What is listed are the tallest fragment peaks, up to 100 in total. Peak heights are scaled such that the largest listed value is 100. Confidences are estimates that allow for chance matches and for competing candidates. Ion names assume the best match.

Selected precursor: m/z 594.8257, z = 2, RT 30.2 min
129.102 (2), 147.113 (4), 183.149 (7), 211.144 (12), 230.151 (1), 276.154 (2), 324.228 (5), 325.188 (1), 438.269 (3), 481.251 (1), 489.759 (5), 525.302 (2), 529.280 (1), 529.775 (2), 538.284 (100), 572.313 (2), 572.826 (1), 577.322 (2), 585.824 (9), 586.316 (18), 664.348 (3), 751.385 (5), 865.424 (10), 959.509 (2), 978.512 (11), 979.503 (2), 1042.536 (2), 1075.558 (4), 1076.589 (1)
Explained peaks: 147.113 (y1 +K), 276.154 (y2 +E), 577.322 (y5 +TSL), 664.348 (y6 +S), 751.385 (y7 +S), 865.424 (y8 +N), 978.512 (y9 +L), 489.759 (y9^2+), 1075.558 (y10 +P), 538.284 (y10^2+), 211.144 (b2 +LP), 324.228 (b3 +L), 438.269 (b4 +N), 525.302 (b5 +S), 1042.536 (b10), 129.102 (y1-18), 481.251 (y9-17^2+), 529.280 (y10-18^2+), 529.775 (y10-17^2+), 183.149 (a2), 585.824 (parent-18^2+), 586.316 (parent-17^2+), 325.188 (int(PLN))
First choice: LPLNSSTSLEK 0.99
Mods: none; Elemental formula: C51H89N13O19; Monoisotopic mass: 1187.6398 Da; Mass error: -2.5 ppm; Cleavages seen: 8 of 10; Observed mass: 1187.637 Da

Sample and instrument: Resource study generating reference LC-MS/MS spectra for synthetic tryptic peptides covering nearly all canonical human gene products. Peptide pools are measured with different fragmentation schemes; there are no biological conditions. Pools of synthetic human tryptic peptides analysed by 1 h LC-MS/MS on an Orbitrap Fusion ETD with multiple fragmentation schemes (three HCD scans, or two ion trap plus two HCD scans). Conditions of this sample: run type: standard. Method used for fragmentation: HCD. Material: synthetic peptides.